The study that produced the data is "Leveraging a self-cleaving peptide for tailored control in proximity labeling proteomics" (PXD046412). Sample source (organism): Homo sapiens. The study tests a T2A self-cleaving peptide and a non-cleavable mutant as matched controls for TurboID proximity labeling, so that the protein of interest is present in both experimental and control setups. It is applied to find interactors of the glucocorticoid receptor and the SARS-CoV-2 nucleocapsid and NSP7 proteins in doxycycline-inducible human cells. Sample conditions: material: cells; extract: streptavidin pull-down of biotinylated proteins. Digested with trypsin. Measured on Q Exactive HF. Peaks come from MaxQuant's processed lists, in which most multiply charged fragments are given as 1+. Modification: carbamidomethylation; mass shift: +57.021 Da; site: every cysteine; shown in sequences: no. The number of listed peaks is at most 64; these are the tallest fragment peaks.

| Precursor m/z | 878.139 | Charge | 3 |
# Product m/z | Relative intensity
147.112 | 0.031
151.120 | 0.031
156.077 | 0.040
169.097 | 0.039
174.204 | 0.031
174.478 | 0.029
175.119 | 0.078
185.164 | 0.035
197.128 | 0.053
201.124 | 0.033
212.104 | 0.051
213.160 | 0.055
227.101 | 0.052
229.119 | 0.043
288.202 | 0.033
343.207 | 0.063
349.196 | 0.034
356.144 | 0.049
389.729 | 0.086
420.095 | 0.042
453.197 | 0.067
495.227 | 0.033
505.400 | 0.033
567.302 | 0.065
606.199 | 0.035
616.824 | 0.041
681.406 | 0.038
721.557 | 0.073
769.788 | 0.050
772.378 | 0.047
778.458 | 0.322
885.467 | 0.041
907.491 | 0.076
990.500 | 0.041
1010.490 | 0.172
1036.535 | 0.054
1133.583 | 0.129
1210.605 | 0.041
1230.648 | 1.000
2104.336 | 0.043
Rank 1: LVAGSTDQLLSAFVPPEEPPLQPAR (prob. 0.90)
Elemental formula: C119H190N30O37; Calculated mass: 2631.3908 Da; Explained intensity: 73%; Bonds covered: 11 of 24; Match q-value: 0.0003; Protein's organism: Homo sapiens; Residues the ladder does not order: L1-V2, A3-Q8, L10-V14, P20-Q22, P23-A24
Labelled peaks:
169.10 internal-PA
175.12 y1
185.16 a2
197.13 internal-VP
201.12 internal-LS
213.16 b2
227.10 internal-PE
343.21 y3
356.14 internal-PEE
389.73 y7^2+
453.20 internal-PPEE
567.30 y10^2+
681.41 y6
772.38 b8
778.46 y7
885.47 b9
907.49 y8
1036.54 y9
1133.58 y10
1210.61 y23^2+
1230.65 y11